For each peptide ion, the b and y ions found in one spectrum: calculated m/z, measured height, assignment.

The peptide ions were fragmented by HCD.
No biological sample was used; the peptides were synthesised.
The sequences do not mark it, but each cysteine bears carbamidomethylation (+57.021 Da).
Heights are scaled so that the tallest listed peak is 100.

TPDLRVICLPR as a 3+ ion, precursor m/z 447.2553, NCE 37
175.119 <17.0> y1
199.108 <2.0> b2
272.172 <10.0> y2
457.274 <5.0> y7++
513.816 <100.0> y8++
545.286 <16.0> y4
571.329 <62.0> y9++
583.320 <2.0> b5
619.856 <14.0> y10++
658.370 <11.0> y5
757.439 <13.0> y6

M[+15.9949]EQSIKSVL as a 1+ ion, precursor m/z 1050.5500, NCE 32
277.085 <48.0> b2
405.144 <92.0> b3
446.297 <100.0> y4
492.176 <62.0> b4
559.381 <17.0> y5
605.260 <21.0> b5
646.413 <11.0> y6
733.355 <13.0> b6
774.472 <10.0> y7
820.387 <53.0> b7
903.515 <6.0> y8
919.455 <28.0> b8

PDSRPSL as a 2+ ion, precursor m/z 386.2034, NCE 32
132.102 <4.0> y1
213.087 <6.0> b2
219.134 <2.0> y2
316.187 <17.0> y3
320.656 <2.0> b6++
456.220 <3.0> b4
472.288 <3.0> y4
559.320 <64.0> y5
640.305 <2.0> b6
674.347 <100.0> y6

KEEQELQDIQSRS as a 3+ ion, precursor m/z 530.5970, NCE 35
106.050 <6.0> y1
239.124 <4.0> y4++
258.145 <7.0> b2
262.151 <10.0> y2
295.666 <5.0> y5++
322.648 <8.0> b5++
349.183 <45.0> y3
353.180 <2.0> y6++
379.190 <3.0> b6++
387.187 <7.0> b3
417.209 <1.0> y7++
477.242 <100.0> y4
500.733 <2.0> b8++
515.246 <12.0> b4
590.326 <30.0> y5
644.289 <43.0> b5
705.353 <50.0> y6
757.373 <17.0> b6
833.411 <18.0> y7
885.431 <3.0> b7
1000.458 <14.0> b8

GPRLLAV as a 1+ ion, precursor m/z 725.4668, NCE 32
155.081 <25.0> b2
311.183 <100.0> b3
424.267 <34.4> b4
537.351 <31.2> b5
571.393 <37.5> y5
608.388 <56.2> b6
668.445 <12.5> y6

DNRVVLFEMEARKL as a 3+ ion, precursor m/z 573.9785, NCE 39
132.102 <23.0> y1
193.593 <2.0> b3++
230.077 <3.0> b2
260.197 <16.0> y2
292.661 <4.0> b5++
308.692 <4.0> y5++
374.213 <6.0> y6++
386.178 <37.0> b3
416.298 <8.0> y3
485.247 <48.0> b4
487.335 <67.0> y4
512.268 <3.0> y8++
584.315 <95.0> b5
616.378 <62.0> y5
697.399 <100.0> b6
747.418 <86.0> y6
794.917 <3.0> b13++
844.468 <29.0> b7
876.461 <49.0> y7
973.510 <23.0> b8
1023.529 <26.0> y8
1136.613 <5.0> y9

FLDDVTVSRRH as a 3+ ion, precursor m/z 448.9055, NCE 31
156.077 <3.0> y1
261.160 <5.0> b2
378.217 <3.0> y6++
427.751 <21.0> y7++
485.265 <18.0> y8++
542.778 <100.0> y9++
599.320 <44.0> y10++

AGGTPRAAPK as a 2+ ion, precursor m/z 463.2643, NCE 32
129.066 <16.0> b2
147.113 <22.0> y1
186.087 <12.0> b3
244.166 <56.0> y2
287.135 <6.0> b4
306.167 <3.0> b7++
315.203 <3.0> y3
320.200 <8.0> y6++
341.685 <4.0> b8++
370.724 <4.0> y7++
386.240 <2.0> y4
399.235 <14.0> y8++
427.746 <30.0> y9++
540.289 <7.0> b6
542.341 <2.0> y5
611.326 <30.0> b7
639.394 <78.0> y6
682.363 <100.0> b8
740.441 <6.0> y7
797.463 <36.0> y8
854.484 <33.0> y9

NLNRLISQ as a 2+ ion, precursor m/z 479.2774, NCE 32
147.076 <76.0> y1
228.134 <12.0> b2
234.108 <94.0> y2
249.643 <5.0> b4++
306.185 <3.0> b5++
347.193 <2.0> y3
498.278 <40.0> b4
611.362 <51.0> b5
616.378 <10.0> y5
724.446 <55.0> b6
730.421 <100.0> y6
811.478 <21.0> b7
843.505 <11.0> y7

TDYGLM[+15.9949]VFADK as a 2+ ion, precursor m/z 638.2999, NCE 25
147.113 <6.0> y1
217.082 <50.0> b2
262.140 <14.0> y2
333.177 <18.0> y3
380.145 <12.0> b3
420.220 <4.0> y7++
437.167 <10.0> b4
448.731 <2.0> y8++
480.245 <22.0> y4
530.263 <100.0> y9++
550.251 <7.0> b5
579.314 <16.0> y5
587.776 <4.0> y10++
697.286 <4.0> b6
726.349 <39.0> y6
796.355 <4.0> b7
839.433 <18.0> y7
896.455 <80.0> y8
943.423 <3.0> b8
1014.460 <2.0> b9
1059.518 <54.0> y9
1129.487 <2.0> b10
1174.545 <6.0> y10

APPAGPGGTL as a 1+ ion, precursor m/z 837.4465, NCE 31
169.097 <19.0> b2
266.150 <14.0> b3
394.208 <14.0> b5
444.245 <40.0> y5
501.267 <38.0> y6
605.304 <12.0> b8
669.357 <100.0> y8
766.409 <38.0> y9

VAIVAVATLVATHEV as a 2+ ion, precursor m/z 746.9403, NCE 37
118.086 <2.0> y1
171.113 <79.0> b2
284.197 <100.0> b3
383.265 <19.0> b4
384.188 <65.0> y3
454.302 <28.0> b5
485.235 <32.0> y4
553.371 <9.0> b6
556.273 <32.0> y5
605.346 <5.0> y12++
655.341 <20.0> y6
768.425 <10.0> y7
869.473 <14.0> y8
940.510 <23.0> y9
1039.578 <15.0> y10
1110.615 <21.0> y11
1209.684 <8.0> y12